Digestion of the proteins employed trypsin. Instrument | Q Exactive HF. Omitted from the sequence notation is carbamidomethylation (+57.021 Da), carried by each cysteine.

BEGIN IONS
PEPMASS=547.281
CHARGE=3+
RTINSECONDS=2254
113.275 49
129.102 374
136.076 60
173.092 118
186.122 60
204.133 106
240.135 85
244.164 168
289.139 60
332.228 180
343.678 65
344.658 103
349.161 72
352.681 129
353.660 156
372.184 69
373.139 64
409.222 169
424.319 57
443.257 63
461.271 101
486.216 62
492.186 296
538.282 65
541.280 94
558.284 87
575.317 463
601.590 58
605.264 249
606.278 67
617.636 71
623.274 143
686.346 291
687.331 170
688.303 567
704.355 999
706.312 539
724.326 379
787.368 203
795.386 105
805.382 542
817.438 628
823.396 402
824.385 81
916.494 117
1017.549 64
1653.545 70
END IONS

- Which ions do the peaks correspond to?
  - y2, 204.13
- y3, 332.23
- y4, 461.27
- y5, 575.32
- y6, 704.36
- y6++, 352.68
- y7, 817.44
- y7++, 409.22
- y8, 916.49
- y9, 1017.55
- b6, 623.27
- b7, 724.33
- b8, 823.40
- y1-H2O, 129.10
- y2-H2O, 186.12
- y4-H2O, 443.26
- y5-NH3, 558.28
- y6-H2O, 686.35
- y6-NH3, 687.33
- y6-H2O++, 343.68
- b5-H2O, 492.19
- b6-H2O, 605.26
- b7-H2O, 706.31
- b7-H2O++, 353.66
- b8-H2O, 805.38
- a2, 173.09
- prec-H2O+++, 541.28
- int(NEK), 372.18
- int(IENE), 486.22

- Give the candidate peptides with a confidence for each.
  EAGHDLTVIENEKGK
Match confidence: 99%
Next best: -